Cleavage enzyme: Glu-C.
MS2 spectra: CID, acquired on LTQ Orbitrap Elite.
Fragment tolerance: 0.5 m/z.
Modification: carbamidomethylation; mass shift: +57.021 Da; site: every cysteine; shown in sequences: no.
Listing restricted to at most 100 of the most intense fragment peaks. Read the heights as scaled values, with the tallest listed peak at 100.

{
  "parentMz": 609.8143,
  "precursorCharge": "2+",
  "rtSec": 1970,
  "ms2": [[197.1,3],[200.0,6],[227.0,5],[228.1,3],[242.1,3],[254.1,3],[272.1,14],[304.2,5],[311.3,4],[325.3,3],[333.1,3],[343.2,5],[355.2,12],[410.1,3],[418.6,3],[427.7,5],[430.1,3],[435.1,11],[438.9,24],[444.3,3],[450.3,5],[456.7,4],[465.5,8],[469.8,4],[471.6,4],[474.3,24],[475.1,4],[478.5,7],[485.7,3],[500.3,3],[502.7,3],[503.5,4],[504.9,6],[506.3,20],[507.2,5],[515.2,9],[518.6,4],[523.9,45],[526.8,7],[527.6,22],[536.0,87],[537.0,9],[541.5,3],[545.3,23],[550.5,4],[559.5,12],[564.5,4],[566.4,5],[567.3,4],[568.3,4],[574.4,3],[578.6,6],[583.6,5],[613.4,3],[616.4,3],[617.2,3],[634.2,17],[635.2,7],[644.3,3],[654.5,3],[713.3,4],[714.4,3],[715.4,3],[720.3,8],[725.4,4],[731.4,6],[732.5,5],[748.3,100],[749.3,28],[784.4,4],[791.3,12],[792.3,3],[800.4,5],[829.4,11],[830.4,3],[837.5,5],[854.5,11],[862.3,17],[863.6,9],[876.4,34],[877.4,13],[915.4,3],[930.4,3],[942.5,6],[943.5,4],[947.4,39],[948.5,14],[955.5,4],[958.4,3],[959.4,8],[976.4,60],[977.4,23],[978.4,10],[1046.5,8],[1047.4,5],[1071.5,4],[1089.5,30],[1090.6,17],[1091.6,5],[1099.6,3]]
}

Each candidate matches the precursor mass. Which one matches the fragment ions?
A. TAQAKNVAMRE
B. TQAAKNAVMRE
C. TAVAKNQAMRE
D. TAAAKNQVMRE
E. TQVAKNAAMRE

C. Matching b and y ions: 12 for A, 9 for B, 20 for C, 10 for D and 10 for E.

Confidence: firm, 99%
Assigned peaks:
254.1  b3-H2O
272.1  b3
304.2  y2
343.2  b4
435.1  y3
438.9  y7(2+)
474.3  y8(2+)
506.3  y4
507.2  y4+i
523.9  y9(2+)
559.5  y10(2+)
634.2  y5
635.2  y5+i
713.3  b7
748.3  y6
749.3  y6+i
784.4  b8
876.4  y7
877.4  y7+i
915.4  b9
930.4  y8-NH3
947.4  y8
948.5  y8+i
1046.5  y9
1047.4  y9+i
1071.5  b10
1099.6  y10-H2O